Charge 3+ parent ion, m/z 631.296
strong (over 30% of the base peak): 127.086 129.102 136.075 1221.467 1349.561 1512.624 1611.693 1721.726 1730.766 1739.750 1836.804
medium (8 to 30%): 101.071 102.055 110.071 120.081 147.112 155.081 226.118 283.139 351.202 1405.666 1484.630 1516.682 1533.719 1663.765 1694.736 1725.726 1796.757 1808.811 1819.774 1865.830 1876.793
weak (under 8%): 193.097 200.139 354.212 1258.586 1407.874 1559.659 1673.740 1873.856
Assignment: AGTEQFTAMRDLYM[+15.9949]KN - 35% or AGTEQFTAM[+15.9949]RDLYMKN - 20%
These differ only in where the modification sits.
Observed mass: 1890.866 Da
Fragment annotation under the best match: a2 = 101.071; Imm-E = 102.055; Imm-F = 120.081; Imm-Y = 136.075; y10 = 1258.586; y11 = 1405.666; y12-NH3 = 1516.682; y12 = 1533.719

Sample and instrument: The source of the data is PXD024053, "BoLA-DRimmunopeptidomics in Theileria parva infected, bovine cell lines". Derived from Bos taurus. No protease step here; the peptides were measured undigested.